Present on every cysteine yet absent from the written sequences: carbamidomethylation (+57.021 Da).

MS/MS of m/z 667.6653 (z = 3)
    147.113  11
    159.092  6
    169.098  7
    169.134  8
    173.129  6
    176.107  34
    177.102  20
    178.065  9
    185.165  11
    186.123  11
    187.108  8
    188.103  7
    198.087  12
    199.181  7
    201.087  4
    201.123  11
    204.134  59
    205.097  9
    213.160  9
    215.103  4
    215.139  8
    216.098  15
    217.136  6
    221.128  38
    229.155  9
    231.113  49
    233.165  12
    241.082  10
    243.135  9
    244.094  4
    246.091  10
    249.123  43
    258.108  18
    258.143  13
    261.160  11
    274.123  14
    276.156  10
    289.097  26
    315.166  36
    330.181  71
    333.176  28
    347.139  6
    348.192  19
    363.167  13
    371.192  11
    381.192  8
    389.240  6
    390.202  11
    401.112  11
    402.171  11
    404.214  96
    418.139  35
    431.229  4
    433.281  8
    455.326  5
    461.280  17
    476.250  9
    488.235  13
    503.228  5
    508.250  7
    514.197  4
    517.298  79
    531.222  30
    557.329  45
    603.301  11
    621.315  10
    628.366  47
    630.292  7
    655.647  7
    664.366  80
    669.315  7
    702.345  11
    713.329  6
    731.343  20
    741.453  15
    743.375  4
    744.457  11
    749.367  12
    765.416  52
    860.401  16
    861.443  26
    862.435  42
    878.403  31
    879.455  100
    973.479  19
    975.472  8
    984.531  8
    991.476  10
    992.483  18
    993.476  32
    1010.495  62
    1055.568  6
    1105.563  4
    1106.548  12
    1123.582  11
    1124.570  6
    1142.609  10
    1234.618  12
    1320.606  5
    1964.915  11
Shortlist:
- FTVLCQELMNTFIAEGK 0.99
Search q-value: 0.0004 | Observed mass: 1999.974 Da | Order not shown by the fragments: F1-T2
Fragment matches: y1 = 147.113; y2 = 204.134; y3 = 333.176; y4 = 404.214; y5 = 517.298; y6 = 664.366; y7 = 765.416; y8 = 879.455; y9 = 1010.495; y10 = 1123.582; b2 = 249.123; b3 = 348.192; b4 = 461.280; b5 = 621.315; b6 = 749.367; b7 = 878.403; y2-H2O = 186.123; y2-NH3 = 187.108; y3-H2O = 315.166; y8-H2O = 861.443; y8-NH3 = 862.435; y8-H2O^2 = 431.229; y9-H2O = 992.483; y9-NH3 = 993.476; y10-H2O = 1105.563; y10-NH3 = 1106.548; y11-H2O = 1234.618; b2-H2O = 231.113; b3-H2O = 330.181; b5-H2O = 603.301; b7-H2O = 860.401; b8-H2O = 973.479; b11-NH3 = 1320.606; a2 = 221.128; a4 = 433.281; int TV-CO = 173.129; int VL-CO = 185.165; int NT-CO = 188.103; int NT-H2O = 198.087; int AE = 201.087; int TV = 201.123; int VL = 213.160; int EL-CO = 215.139; int NT = 216.098; int FI-CO = 233.165; int EL = 243.135; int MN = 246.091; int QE = 258.108; int FI = 261.160; int LC = 274.123; int CQ = 289.097; int MNT = 347.139; int NTF = 363.167; int QEL = 371.192; int CQE = 418.139; int NTFI = 476.250; int LCQE = 531.222

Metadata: The analysed material came from Nematostella vectensis. Proteins were cut into peptides with trypsin. MS used: Q Exactive. The software merged each recognised isotope cluster into one peak at charge 1.